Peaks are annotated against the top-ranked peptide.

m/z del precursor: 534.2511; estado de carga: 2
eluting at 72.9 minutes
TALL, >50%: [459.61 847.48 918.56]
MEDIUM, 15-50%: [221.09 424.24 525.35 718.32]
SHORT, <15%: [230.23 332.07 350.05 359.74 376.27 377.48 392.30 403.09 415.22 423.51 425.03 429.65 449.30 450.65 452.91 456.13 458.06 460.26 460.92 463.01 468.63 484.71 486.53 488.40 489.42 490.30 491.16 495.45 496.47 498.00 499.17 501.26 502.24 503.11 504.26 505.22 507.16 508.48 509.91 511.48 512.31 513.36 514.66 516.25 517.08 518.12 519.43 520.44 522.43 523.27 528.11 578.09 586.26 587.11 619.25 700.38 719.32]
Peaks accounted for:
- y(2), 221.09
- y(3)-H2O, 332.07
- y(3), 350.05
- b(2), 490.30
- p-H2O^2, 525.35
- b(3), 619.25
- b(4), 718.32
- b(4) 13C, 719.32
- b(5), 847.48
- b(6), 918.56
Ranking:
1. (+229.16)-MEEVEAM (0.98)
Modified residues: a TMT 6/10/11-plex tag on the N-terminus; Formula: C41[13C]4H75N8[15N]O16S2; Calculated monoisotopic mass: 1066.4878 Da; Error: -0.1 ppm; Share of listed intensity explained: 45%; Bonds covered: 5 of 6; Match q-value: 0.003; Protein: Alpha-1-antichymotrypsin (SERPINA3, P01011); Protein positions: 284-290; Precursor neutral mass: 1066.488 Da

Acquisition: Sampled organism(s): Homo sapiens. Exploratory study of the host proteome in bronchoalveolar lavage fluid supernatant from tuberculosis patients, comparing active pretreatment TB cases with clinically cured patients at the end of standard 6-month therapy (one of whom later relapsed). All ten patient samples were multiplexed in a single TMT 10-plex set and fractionated into 10 fractions before LC-MS. Experimental condition: material: bronchoalveolar lavage fluid supernatant; mixed groups: active TB pretreatment and end of treatment in one TMT set; extract: albumin and IgG depleted, C18 StageTip fractionated peptides; fraction: fraction 2. The proteins underwent trypsin digestion. The instrument in this experiment was Orbitrap Fusion Lumos; ions were fragmented by CID. The fragment scans are low resolution (about ±0.5 m/z).